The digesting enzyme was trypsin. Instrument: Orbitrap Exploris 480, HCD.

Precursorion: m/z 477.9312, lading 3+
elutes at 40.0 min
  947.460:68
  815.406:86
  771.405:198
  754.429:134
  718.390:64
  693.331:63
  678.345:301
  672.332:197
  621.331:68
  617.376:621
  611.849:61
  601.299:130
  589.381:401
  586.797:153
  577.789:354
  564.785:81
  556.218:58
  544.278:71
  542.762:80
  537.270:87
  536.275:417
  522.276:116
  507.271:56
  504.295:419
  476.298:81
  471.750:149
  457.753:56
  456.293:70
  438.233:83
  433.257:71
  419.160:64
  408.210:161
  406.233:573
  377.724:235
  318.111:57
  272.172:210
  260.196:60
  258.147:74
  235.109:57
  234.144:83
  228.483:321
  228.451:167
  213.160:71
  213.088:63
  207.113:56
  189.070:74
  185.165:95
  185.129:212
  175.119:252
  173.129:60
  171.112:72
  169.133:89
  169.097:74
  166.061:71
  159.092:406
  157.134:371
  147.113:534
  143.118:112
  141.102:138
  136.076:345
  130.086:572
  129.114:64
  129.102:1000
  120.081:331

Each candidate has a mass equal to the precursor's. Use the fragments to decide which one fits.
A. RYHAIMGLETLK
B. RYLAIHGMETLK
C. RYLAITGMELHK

B fits best.

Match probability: 0.99
Peak identities: y1 at 147.113, y2 at 260.196, y5 at 621.331, y6 at 678.345, y7 at 815.406, y7++ at 408.210, b3 at 433.257, b4 at 504.295, b5 at 617.376, b6 at 754.429, b6++ at 377.724, b7++ at 406.233, b8++ at 471.750, b9++ at 536.275, b10++ at 586.797, y1-H2O at 129.102, y1-NH3 at 130.086, b10-H2O++ at 577.789, a1 at 129.114, a4 at 476.298, a5 at 589.381, internal GM at 189.070, internal GME at 318.111, internal GMET at 419.160, immonium Y at 136.076
Likely co-fragmented peptide: ALVAYYQK, 2+, precursor 478.27. Ions: b2 at 185.129, y3 at 438.233, y4 at 601.299, y5 at 672.332, y6 at 771.405